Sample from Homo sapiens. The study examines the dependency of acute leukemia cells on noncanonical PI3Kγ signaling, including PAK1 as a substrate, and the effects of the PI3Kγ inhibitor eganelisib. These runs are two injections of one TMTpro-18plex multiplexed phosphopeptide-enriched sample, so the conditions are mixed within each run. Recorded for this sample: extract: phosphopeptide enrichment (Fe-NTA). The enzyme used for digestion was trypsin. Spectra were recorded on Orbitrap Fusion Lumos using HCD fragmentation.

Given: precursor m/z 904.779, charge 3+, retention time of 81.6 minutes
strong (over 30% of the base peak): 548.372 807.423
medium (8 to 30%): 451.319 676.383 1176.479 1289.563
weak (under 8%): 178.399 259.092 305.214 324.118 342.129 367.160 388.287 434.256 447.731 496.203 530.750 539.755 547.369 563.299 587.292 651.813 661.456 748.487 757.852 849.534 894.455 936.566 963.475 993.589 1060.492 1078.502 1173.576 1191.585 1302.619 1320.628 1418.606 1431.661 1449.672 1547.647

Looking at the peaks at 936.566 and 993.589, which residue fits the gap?
The difference is 57.023, which corresponds to glycine (G), residue mass 57.021.

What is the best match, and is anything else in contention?
[TMTpro]-EELMSS[Phospho]DLEETAGSTSIPK[TMTpro] [near certain]

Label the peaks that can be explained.
451.319 = y1, 548.372 = y2, 661.456 = y3, 748.487 = y4, 849.534 = y5, 936.566 = y6, 993.589 = y7, 434.256 = b1, 563.299 = b2, 676.383 = b3, 807.423 = b4, 894.455 = b5, 1176.479 = b7, 1289.563 = b8, 1418.606 = b9, 1547.647 = b10, 963.475 = b6-H3PO4, 1078.502 = b7-H3PO4, 1191.585 = b8-H3PO4, 1320.628 = b9-H3PO4, 1449.672 = b10-H3PO4, 259.092 = internal EE, 305.214 = tag ion

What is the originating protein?
Nucleolar protein 56 (NOP56, O00567), residues 515 to 533.

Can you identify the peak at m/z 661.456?
Ion y3 is the peak at m/z 661.456: the last 3 residues (IPK), charge 1+.

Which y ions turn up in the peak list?
y1, y2, y3, y4, y5, y6 and y7.

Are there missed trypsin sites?
No site was missed.